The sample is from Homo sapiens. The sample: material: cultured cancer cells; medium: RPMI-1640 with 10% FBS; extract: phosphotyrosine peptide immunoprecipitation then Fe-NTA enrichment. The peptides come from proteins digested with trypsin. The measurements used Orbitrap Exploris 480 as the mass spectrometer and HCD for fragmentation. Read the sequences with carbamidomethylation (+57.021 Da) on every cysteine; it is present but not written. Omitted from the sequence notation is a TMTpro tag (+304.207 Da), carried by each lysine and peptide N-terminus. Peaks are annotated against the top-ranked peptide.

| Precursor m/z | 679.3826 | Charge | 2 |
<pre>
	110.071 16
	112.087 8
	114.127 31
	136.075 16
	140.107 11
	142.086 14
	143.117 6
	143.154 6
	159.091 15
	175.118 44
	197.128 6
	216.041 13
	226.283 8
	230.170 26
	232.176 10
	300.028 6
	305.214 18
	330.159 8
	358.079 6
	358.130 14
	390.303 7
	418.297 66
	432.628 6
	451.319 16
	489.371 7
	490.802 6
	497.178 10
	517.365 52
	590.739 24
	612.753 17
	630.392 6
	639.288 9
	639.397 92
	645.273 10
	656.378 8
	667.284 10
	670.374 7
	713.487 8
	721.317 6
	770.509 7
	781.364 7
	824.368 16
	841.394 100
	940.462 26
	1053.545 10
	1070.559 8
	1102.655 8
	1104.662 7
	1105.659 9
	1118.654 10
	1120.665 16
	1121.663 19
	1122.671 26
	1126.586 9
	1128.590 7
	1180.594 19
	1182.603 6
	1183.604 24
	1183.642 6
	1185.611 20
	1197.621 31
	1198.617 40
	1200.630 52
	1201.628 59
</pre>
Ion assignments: y1 +R = 175.118 | y5 = 645.273 | y7 +PV = 841.394 | y8 +V = 940.462 | b1 +L = 418.297 | b2 +V = 517.365 | b4 +PV = 713.487 | b5 +G = 770.509 | b7 +Y[Phospho]G = 1070.559 | b8 +I = 1183.642 | y7-NH3 = 824.368 | a1 = 390.303 | a2 = 489.371 | parent-H3PO4^2+ = 630.392 | parent-H2O^2+ = 670.374 | internal-GY[Phospho]G = 358.079 | internal-PVGY[Phospho] = 497.178 | internal-PVGY[Phospho]GI = 667.284 | Imm-R-NH3 = 112.087 | Imm-Y = 136.075 | Imm-Y(ph) = 216.041 | whole tag = 305.214
Match: LVPVGY[Phospho]GIR
Est. probability: 99%
Other candidates: -
Elemental formula: C54[13C]7H102N13[15N]2O17P; Monoisotopic mass: 1356.7491 Da; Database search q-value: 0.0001; Source protein: Elongation factor 1-delta (EEF1D, P29692); Protein's organism: Homo sapiens; Measured neutral mass: 1356.751 Da